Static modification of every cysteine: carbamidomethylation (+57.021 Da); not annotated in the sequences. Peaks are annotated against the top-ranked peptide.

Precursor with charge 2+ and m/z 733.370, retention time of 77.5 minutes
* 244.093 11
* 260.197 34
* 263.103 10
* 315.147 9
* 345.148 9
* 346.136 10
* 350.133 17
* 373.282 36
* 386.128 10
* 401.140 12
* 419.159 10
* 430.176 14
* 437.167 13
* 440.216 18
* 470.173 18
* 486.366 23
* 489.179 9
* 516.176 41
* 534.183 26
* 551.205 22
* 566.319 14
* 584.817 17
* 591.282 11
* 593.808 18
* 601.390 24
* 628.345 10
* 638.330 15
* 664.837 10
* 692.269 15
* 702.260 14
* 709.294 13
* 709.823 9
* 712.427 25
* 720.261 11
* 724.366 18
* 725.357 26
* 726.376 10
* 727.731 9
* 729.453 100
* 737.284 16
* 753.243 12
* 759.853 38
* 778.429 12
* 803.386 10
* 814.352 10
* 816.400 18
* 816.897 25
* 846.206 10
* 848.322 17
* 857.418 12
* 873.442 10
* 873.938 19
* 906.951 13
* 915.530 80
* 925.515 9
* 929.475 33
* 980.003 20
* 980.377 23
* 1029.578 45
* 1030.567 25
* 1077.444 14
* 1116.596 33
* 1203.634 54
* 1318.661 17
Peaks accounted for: {"y2": 260.20, "y3": 373.28, "y4": 486.37, "y5": 601.39, "y6": 729.45, "y7": 915.53, "y8": 1029.58, "y9": 1116.60, "y10": 1203.63, "y11": 1318.66, "b2": 263.10, "b3": 350.13, "b4": 437.17, "b5": 551.21, "b6": 737.28, "b8": 980.38, "y6-NH3": 712.43, "y10-NH3^2+": 593.81, "b4-H2O": 419.16, "b5-NH3": 534.18, "b6-NH3": 720.26, "b7-NH3": 848.32, "a6": 709.29, "precursor-H2O^2+": 724.37, "int. QD": 244.09, "int. WQ": 315.15}
Peptide call: FDSSNWQDLILK
Confidence in the match: confident, 99%
Other possibilities: none in contention
Mods: none; Formula: C67H100N16O21; Matched intensity: 54%; Cleavages seen: 10 of 11; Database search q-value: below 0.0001; Order not fixed by the main ion series: L11-K12

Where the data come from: The sample analysed here came from Adineta vaga. Sample conditions: material: whole animal soluble protein extract. Proteolysis: trypsin. Acquisition was done on timsTOF Pro.